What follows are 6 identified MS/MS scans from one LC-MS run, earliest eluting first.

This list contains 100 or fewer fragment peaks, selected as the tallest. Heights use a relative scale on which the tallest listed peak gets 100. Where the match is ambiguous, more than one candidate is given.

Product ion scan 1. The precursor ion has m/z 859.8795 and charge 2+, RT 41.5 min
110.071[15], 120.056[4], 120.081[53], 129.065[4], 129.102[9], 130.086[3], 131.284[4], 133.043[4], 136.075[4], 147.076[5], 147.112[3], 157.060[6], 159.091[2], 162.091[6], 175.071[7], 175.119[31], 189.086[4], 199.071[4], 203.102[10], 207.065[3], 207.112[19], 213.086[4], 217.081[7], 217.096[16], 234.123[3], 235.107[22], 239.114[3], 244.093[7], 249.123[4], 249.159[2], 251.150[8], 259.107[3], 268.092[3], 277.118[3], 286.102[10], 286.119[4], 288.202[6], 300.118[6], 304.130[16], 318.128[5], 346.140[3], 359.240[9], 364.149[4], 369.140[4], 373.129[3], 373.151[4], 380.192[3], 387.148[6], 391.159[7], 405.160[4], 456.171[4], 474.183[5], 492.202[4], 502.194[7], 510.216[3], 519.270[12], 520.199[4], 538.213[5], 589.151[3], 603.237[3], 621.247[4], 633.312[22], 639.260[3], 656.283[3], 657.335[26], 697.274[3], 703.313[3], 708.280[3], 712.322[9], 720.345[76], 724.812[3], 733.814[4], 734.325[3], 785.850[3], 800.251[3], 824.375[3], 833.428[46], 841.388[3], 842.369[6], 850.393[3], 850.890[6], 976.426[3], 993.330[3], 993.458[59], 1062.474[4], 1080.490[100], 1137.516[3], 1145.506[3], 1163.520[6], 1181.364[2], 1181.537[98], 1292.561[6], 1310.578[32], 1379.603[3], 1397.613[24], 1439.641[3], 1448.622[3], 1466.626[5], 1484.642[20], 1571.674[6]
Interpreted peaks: 1080.490 (y(9)), 1181.537 (y(10)), 720.345 (y(6)), 993.458 (y(8)), 120.081 (F immonium), 833.428 (y(7)), 1310.578 (y(11)), 175.119 (y(1)), 1397.613 (y(12)), 633.312 (y(5)), 235.107 (b(2)), 1484.642 (y(13)), 207.112 (a(2)), 217.096 (b(2)-H2O), 304.130 (b(3)-H2O), 519.270 (y(4)), 359.240 (y(3)), 391.159 (b(4)-H2O), 175.071 (internal SS), 217.081 (internal SE), 157.060 (internal SS-H2O), 1292.561 (y(11)-H2O), 300.118 (internal SET-H2O), 288.202 (y(2)), 1163.520 (y(10)-H2O), 1571.674 (y(14)), 318.128 (internal SET), 1466.626 (y(13)-H2O), 147.076 (internal SS-CO), 538.213 (b(5)), 1062.474 (y(9)-H2O), 189.086 (internal TS), 133.043 (C(cam) immonium), 405.160 (internal SSET), 520.199 (b(5)-H2O), 199.071 (internal SE-H2O), 733.814 (y(13)-H2O++), 621.247 (b(6)-H2O), 510.216 (a(5)), 1379.603 (y(12)-H2O), 708.280 (b(7)-H2O), 976.426 (y(8)-NH3), 639.260 (b(6)), 703.313 (y(6)-NH3)
Peptide call: FSSSETSC[+57.0215]LSNC[+57.0215]ALR (99%)
Bond coverage: 14 of 14 | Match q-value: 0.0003

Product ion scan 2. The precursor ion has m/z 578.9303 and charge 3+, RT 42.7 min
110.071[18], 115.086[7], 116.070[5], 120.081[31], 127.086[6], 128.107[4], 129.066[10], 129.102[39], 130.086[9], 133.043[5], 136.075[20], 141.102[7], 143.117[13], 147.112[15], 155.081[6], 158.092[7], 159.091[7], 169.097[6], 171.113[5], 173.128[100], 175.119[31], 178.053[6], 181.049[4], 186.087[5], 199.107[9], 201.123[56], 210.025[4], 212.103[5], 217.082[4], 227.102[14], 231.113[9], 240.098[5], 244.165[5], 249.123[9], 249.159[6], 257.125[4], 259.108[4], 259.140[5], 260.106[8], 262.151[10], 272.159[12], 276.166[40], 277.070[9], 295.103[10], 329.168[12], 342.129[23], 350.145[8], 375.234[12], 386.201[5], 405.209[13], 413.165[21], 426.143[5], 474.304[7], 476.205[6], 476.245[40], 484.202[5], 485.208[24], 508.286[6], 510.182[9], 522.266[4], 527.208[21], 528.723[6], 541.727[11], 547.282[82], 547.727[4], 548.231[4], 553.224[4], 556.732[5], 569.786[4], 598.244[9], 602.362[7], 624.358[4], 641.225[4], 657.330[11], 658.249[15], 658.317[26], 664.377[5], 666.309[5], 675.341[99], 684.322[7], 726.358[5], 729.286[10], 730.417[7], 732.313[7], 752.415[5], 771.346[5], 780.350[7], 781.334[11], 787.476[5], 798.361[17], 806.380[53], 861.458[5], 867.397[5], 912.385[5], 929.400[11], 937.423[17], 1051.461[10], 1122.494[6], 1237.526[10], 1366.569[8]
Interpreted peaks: 173.128 (a(2)), 675.341 (y(6)), 547.282 (y(5)), 201.123 (b(2)), 806.380 (y(7)), 276.166 (y(2)), 476.245 (y(4)), 175.119 (y(1)), 658.317 (y(6)-NH3), 342.129 (internal PED), 527.208 (internal PEDAN), 413.165 (internal APED), 798.361 (b(8)), 937.423 (y(8)), 658.249 (internal PEDANM), 227.102 (internal PE), 143.117 (internal VA-CO), 405.209 (y(3)), 272.159 (b(3)), 329.168 (y(6)-H2O++), 929.400 (b(9)), 781.334 (b(8)-NH3), 657.330 (y(6)-H2O), 1051.461 (y(9)), 1237.526 (y(11)), 199.107 (internal PE-CO), 260.106 (internal MQ), 1366.569 (y(12)), 732.313 (y(13)++), 141.102 (internal AP-CO), 780.350 (b(8)-H2O), 684.322 (b(7)), 158.092 (y(1)-NH3), 169.097 (internal AP), 1122.494 (y(10)), 244.165 (a(3)), 171.113 (internal VA), 259.140 (y(2)-NH3), 666.309 (b(7)-H2O), 186.087 (internal AN)
Peptide call: TVAPEDANMMQAAETR (99%)
Bond coverage: 14 of 15 | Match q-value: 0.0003

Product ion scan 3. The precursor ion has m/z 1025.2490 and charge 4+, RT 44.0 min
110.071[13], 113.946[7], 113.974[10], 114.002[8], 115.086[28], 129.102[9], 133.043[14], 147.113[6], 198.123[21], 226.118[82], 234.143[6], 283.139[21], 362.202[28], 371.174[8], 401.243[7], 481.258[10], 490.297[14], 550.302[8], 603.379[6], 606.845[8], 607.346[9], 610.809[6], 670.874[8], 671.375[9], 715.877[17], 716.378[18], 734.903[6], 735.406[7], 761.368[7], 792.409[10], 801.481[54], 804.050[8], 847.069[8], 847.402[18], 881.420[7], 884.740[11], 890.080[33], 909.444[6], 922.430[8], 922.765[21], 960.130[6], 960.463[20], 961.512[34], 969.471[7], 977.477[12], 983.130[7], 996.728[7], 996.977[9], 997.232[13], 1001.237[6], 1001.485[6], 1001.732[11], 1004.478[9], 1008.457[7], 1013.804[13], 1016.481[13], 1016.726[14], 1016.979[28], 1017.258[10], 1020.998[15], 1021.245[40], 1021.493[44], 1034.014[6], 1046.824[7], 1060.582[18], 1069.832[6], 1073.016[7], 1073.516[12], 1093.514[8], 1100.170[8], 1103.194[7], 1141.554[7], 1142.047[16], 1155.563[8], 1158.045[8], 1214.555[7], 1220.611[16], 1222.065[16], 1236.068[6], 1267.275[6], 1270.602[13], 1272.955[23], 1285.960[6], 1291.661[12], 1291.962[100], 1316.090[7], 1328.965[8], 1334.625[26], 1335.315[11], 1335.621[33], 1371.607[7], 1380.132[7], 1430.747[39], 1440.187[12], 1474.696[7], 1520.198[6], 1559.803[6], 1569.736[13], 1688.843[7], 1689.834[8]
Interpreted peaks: 226.118 (b(2)), 801.481 (y(8)), 1021.493 (prec-NH3++++ 2nd isotope), 1021.245 (prec-NH3++++ isotope), 1430.747 (y(13)), 961.512 (y(9)), 890.080 (b(22)+++), 362.202 (y(4)), 1016.979 (b(17)++ isotope), 1334.625 (b(22)++), 922.765 (b(23)+++ isotope), 198.123 (a(2)), 283.139 (b(3)), 847.402 (b(21)+++ isotope), 716.378 (y(13)++ isotope), 1060.582 (y(10)), 715.877 (y(13)++), 1220.611 (y(11)), 1142.047 (b(19)++ isotope), 1020.998 (prec-NH3++++), 490.297 (y(5)), 133.043 (C(cam) immonium), 110.071 (H immonium), 1016.481 (b(17)++), 977.477 (y(17)++), 1073.516 (b(18)++ isotope), 481.258 (y(9)++), 792.409 (b(7)), 671.375 (b(12)++ isotope), 129.102 (y(1)-H2O), 607.346 (b(11)++ isotope), 1155.563 (y(20)++), 804.050 (b(20)+++), 670.874 (b(12)++), 847.069 (b(21)+++), 550.302 (b(10)++), 922.430 (b(23)+++), 606.845 (b(11)++), 1689.834 (y(15) isotope), 371.174 (internal PLC[+57.0215]), 735.406 (b(13)++ isotope), 1141.554 (b(19)++), 761.368 (b(19)+++), 401.243 (y(8)++), 1073.016 (b(18)++), 1688.843 (y(15)), 234.143 (y(2)), 610.809 (y(11)++), 734.903 (b(13)++), 603.379 (y(6)), 1559.803 (y(14)), 1034.014 (y(18)++), 960.130 (b(24)+++), 147.113 (y(1))
Peptide call: PQGPQQRPPLLQQC[+57.0215]C[+57.0215]NELHQEEPLC[+57.0215]VC[+57.0215]PTLKGASK (99%)
Bond coverage: 24 of 34 | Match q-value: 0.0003

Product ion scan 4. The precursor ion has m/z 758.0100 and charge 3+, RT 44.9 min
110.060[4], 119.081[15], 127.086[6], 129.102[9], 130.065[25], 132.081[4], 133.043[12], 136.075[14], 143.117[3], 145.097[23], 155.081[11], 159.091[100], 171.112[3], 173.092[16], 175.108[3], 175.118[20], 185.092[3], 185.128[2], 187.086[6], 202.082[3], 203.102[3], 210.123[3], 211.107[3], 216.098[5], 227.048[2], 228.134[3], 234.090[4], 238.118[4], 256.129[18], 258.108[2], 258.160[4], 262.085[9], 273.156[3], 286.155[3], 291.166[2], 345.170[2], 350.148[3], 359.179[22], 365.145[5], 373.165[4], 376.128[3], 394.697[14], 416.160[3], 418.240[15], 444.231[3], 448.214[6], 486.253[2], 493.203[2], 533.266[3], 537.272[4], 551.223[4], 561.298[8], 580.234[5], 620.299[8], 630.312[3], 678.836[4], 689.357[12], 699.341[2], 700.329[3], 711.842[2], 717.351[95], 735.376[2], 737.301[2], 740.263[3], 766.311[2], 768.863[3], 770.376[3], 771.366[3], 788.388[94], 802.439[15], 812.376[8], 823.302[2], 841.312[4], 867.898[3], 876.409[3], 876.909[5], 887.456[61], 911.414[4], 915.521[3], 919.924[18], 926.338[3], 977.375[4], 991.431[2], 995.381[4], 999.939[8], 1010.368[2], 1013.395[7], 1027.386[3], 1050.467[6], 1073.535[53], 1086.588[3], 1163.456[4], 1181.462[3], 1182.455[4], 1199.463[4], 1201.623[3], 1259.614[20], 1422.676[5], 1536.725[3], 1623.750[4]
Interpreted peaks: 159.091 (W immonium), 717.351 (y(6)), 788.388 (y(7)), 887.456 (y(8)), 1073.535 (y(9)), 145.097 (a(2)), 359.179 (y(6)++), 175.118 (y(1)), 1259.614 (y(10)), 256.129 (b(3)-H2O), 919.924 (y(15)++), 173.092 (b(2)), 418.240 (y(3)), 394.697 (y(7)++), 136.075 (Y immonium), 133.043 (C(cam) immonium), 155.081 (b(2)-H2O), 262.085 (internal TC[+57.0215]), 999.939 (y(16)++), 812.376 (y(13)++), 620.299 (y(5)), 1013.395 (b(9)), 1050.467 (y(17)++), 216.098 (internal SQ), 365.145 (internal SNY), 1422.676 (y(11)), 876.909 (y(14)++ isotope), 234.090 (internal TC[+57.0215]-CO), 258.160 (internal WV-CO), 537.272 (y(9)++), 551.223 (internal SNYW), 373.165 (internal WW), 1623.750 (y(13)), 911.414 (y(15)-NH3++), 1182.455 (b(10)-NH3), 995.381 (b(9)-H2O), 867.898 (y(14)-NH3++), 1181.462 (b(10)-H2O), 630.312 (y(10)++), 700.329 (y(6)-NH3), 533.266 (y(4)), 171.112 (internal VA), 203.102 (internal TT), 286.155 (internal WV), 768.863 (y(12)++), 202.082 (internal SN), 143.117 (internal VA-CO), 771.366 (y(7)-NH3), 876.409 (y(14)++), 350.148 (internal YW), 185.092 (internal PS), 444.231 (y(8)++), 770.376 (y(7)-H2O), 175.108 (internal TT-CO), 376.128 (internal C[+57.0215]SQ), 1536.725 (y(12)), 416.160 (b(4)-H2O), 991.431 (y(16)-NH3++), 345.170 (internal WW-CO), 493.203 (internal QSNY), 711.842 (y(11)++), 699.341 (y(6)-H2O)
Peptide call: ATTC[+57.0215]SQSNYWWVAPSDKDR (99%)
Bond coverage: 16 of 18 | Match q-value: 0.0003
Apparently also in the isolation window: KEEVKVEVEDGNILQISGER (3+, m/z 757.73): 448.214 (y(4)), 486.253 (b(4)), 561.298 (y(5)), 689.357 (y(6)), 802.439 (y(7)), 915.521 (y(8)), 1086.588 (y(10))

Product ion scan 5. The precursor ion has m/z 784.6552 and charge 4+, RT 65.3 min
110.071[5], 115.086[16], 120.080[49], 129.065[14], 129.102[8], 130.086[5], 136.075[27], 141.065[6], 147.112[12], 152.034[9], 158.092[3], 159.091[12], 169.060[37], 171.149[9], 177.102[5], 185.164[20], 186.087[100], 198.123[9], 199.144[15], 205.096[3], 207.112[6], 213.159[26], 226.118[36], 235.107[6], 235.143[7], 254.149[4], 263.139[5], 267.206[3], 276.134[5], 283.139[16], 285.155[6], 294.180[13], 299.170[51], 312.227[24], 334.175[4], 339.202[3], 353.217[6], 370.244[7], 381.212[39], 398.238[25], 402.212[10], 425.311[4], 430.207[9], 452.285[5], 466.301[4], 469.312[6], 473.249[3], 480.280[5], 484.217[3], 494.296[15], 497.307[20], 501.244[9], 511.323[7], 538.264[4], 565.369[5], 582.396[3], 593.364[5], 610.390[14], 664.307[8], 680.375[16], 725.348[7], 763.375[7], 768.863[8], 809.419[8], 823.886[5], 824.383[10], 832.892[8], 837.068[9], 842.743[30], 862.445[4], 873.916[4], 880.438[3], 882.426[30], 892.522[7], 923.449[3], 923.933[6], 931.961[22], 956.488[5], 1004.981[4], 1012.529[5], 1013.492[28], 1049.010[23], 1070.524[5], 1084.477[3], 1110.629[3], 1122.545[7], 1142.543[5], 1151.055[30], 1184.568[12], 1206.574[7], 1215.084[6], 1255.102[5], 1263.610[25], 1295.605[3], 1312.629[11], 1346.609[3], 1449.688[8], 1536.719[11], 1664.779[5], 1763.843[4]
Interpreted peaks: 186.087 (b(2)), 299.170 (b(3)), 120.080 (F immonium), 381.212 (y(3)), 169.060 (b(2)-NH3), 226.118 (internal PQ), 882.426 (y(14)++), 842.743 (y(21)+++), 1151.055 (y(19)++), 1013.492 (y(16)++), 136.075 (Y immonium), 213.159 (internal LV), 398.238 (b(4)), 1263.610 (y(21)++), 312.227 (internal LVV), 1049.010 (y(17)++), 931.961 (y(15)++), 185.164 (internal LV-CO), 497.307 (b(5)), 283.139 (internal PQG), 680.375 (y(5)), 199.144 (internal VV), 494.296 (y(4)), 610.390 (b(6)), 294.180 (y(2)), 1184.568 (y(9)), 147.112 (y(1)), 159.091 (W immonium), 1312.629 (y(10)), 1536.719 (y(12)), 824.383 (y(13)-NH3++), 171.149 (internal VV-CO), 198.123 (internal PQ-CO), 501.244 (internal PQGFA), 430.207 (internal PQGF), 129.102 (y(1)-H2O), 832.892 (y(13)++), 809.419 (y(6)), 768.863 (y(12)++), 664.307 (internal PQGFAY), 1449.688 (y(11)), 725.348 (y(11)++), 370.244 (a(4)), 235.143 (internal YV-CO), 1206.574 (y(20)-NH3++), 1122.545 (y(18)++), 892.522 (b(9)), 1215.084 (y(20)++), 207.112 (internal AY-CO), 235.107 (internal AY), 469.312 (a(5)), 823.886 (y(13)-H2O++), 263.139 (internal YV), 1664.779 (y(13)), 1070.524 (y(8)), 110.071 (H immonium), 177.102 (internal GF-CO), 480.280 (b(5)-NH3), 956.488 (y(7)), 130.086 (y(1)-NH3), 593.364 (b(6)-NH3), 1255.102 (y(21)-NH3++), 276.134 (internal GFA), 1142.543 (y(19)-NH3++), 1763.843 (y(14)), 334.175 (internal AYV), 873.916 (y(14)-NH3++), 1004.981 (y(16)-NH3++), 425.311 (internal LVVI), 923.449 (y(15)-NH3++), 1295.605 (y(10)-NH3), 205.096 (internal GF), 1110.629 (b(11)), 158.092 (a(2)), 880.438 (y(22)+++), 582.396 (a(6)), 339.202 (internal IPQ)
Peptide call: GQLVVIPQGFAYVVQSHQNNFEWISFK (99%)
Bond coverage: 25 of 26 | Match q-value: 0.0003

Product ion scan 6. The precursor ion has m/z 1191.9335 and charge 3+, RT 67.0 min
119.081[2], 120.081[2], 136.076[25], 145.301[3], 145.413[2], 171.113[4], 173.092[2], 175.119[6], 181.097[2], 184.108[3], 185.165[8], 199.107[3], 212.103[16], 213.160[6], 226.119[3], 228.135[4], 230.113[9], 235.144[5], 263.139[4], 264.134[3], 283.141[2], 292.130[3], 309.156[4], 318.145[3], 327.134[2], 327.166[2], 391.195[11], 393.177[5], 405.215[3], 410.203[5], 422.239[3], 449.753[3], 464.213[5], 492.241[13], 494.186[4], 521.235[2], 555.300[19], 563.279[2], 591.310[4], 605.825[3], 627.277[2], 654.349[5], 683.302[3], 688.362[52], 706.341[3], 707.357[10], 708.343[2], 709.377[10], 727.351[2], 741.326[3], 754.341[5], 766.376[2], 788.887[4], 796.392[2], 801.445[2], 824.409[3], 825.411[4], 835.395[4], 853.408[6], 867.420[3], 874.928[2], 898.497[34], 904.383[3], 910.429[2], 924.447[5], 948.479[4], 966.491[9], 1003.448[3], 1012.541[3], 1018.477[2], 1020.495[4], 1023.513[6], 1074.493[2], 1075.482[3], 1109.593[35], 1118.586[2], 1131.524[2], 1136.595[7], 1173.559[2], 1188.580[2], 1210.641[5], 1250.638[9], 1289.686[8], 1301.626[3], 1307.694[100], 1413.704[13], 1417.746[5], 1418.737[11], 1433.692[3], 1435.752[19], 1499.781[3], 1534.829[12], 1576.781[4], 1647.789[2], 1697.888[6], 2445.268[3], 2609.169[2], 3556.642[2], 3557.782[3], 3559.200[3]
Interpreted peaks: 1307.694 (y(12)), 688.362 (y(6)), 1109.593 (y(10)), 898.497 (y(8)), 136.076 (Y immonium), 555.300 (y(10)++), 1435.752 (y(13)), 212.103 (internal PN), 1413.704 (b(13)), 492.241 (y(4)), 1534.829 (y(14)), 1418.737 (y(13)-NH3), 391.195 (y(3)), 709.377 (y(13)-H2O++), 1250.638 (b(12)), 966.491 (b(9)), 230.113 (internal TQ), 1289.686 (y(12)-H2O), 185.165 (a(2)), 1136.595 (b(11)), 1023.513 (b(10)), 853.408 (b(8)), 213.160 (b(2)), 175.119 (y(1)), 1697.888 (y(15)), 393.177 (internal TQY), 1210.641 (y(11)), 235.144 (internal YV-CO), 410.203 (internal PTPN), 654.349 (y(12)++), 464.213 (internal YATQ), 1417.746 (y(13)-H2O), 228.135 (internal LN), 591.310 (b(6)), 309.156 (internal PNP), 171.113 (internal VA), 825.411 (a(8)), 835.395 (b(8)-H2O), 263.139 (internal YV), 948.479 (b(9)-H2O), 292.130 (internal QY), 184.108 (internal PN-CO), 226.119 (internal QP), 1012.541 (y(9)), 422.239 (internal PNPL), 199.107 (internal PT), 605.825 (y(11)++), 706.341 (b(7)), 449.753 (y(8)++), 264.134 (internal QY-CO), 1647.789 (b(15)), 173.092 (internal AT), 181.097 (internal PT-H2O), 120.081 (F immonium), 1118.586 (b(11)-H2O), 327.166 (internal QPT), 801.445 (y(7)), 327.134 (internal YY)
Peptide call: LVAGSYDFLGLNYYATQYVQPTPNPLPVTSER (99%)
Bond coverage: 23 of 31 | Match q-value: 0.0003

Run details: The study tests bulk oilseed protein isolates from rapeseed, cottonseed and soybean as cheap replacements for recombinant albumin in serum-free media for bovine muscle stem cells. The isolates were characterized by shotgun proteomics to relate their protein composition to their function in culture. Conditions of this sample: organism: Brassica napus; material: rapeseed protein isolate; extract: alkaline extraction, acid precipitation, soluble at pH 7.2, ultrafiltration 3 kDa. Digestion enzyme: trypsin. Fragmentation was carried out by HCD, with Orbitrap Exploris 480 as the instrument.